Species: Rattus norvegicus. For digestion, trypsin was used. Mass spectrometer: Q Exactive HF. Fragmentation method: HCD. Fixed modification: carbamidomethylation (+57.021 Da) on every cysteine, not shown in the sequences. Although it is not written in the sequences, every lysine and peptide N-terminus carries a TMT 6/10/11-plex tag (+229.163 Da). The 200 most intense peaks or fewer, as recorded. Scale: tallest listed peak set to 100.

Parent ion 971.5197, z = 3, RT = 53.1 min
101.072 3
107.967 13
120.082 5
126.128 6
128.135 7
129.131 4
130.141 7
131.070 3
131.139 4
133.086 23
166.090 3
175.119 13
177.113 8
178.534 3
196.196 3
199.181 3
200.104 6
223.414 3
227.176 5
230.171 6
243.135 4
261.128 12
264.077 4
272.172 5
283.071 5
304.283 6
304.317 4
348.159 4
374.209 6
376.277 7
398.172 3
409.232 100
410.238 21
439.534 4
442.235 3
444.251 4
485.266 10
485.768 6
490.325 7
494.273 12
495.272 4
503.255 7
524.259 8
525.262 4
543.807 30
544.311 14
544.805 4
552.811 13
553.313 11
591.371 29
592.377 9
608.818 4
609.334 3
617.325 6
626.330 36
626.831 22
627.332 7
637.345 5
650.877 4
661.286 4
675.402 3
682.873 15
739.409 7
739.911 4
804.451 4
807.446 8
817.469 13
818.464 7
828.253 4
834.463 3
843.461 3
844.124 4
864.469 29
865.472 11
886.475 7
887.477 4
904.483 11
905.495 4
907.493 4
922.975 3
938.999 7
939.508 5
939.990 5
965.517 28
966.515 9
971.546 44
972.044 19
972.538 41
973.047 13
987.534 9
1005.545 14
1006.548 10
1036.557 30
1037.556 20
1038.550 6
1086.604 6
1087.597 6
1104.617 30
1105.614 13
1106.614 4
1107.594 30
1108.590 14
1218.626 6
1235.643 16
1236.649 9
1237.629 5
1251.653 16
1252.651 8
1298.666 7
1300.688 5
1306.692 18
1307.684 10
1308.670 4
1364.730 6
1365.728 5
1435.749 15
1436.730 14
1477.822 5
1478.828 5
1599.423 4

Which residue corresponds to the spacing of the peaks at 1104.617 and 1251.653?
The peaks are 147.036 apart, matching methionine (M) with oxidation with residue mass 147.035.

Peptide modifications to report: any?
Yes, the peptide is modified: oxidation on M9.

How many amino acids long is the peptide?
It contains 25 residues.

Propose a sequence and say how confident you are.
* FITPESTVM[Oxidation]LLEAQAATGGIIDPHR (0.99)

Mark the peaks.
101.072 (imm Q), 120.082 (imm F), 126.128 (reporter ion), 128.135 (reporter ion), 129.131 (reporter ion), 130.141 (reporter ion), 131.139 (reporter ion), 175.119 (y1), 199.181 (int LL-CO), 200.104 (int AQ), 227.176 (int LL), 230.171 (intact tag), 243.135 (int LE), 261.128 (int M[Oxidation]L), 348.159 (int TVM[Oxidation]), 374.209 (int M[Oxidation]LL), 409.232 (y3), 410.238 (y3 M+1), 490.325 (b2), 503.255 (int M[Oxidation]LLE), 524.259 (y4), 525.262 (y4 M+1), 591.371 (b3), 592.377 (b3 M+1), 637.345 (y5), 661.286 (int PESTVM[Oxidation]), 807.446 (y7), 817.469 (b5), 864.469 (y8), 865.472 (y8 M+1), 965.517 (y9), 966.515 (y9 M+1), 987.534 (b7-H2O), 1005.545 (b7), 1006.548 (b7 M+1), 1036.557 (y10), 1037.556 (y10 M+1), 1038.550 (y10 M+2), 1086.604 (b8-H2O), 1104.617 (b8), 1105.614 (b8 M+1), 1106.614 (b8 M+2), 1107.594 (y11), 1108.590 (y11 M+1), 1218.626 (y12-NH3), 1235.643 (y12), 1236.649 (y12 M+1), 1251.653 (b9), 1252.651 (b9 M+1), 1306.692 (y13), 1307.684 (y13 M+1), 1364.730 (b10), 1365.728 (b10 M+1), 1477.822 (b11), 1478.828 (b11 M+1)

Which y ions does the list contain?
y1, y3, y4, y5, y7, y8, y9, y10, y11, y12 and y13.

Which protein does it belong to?
Desmoplakin (Dsp, F1LMV6), residues 2046 to 2070.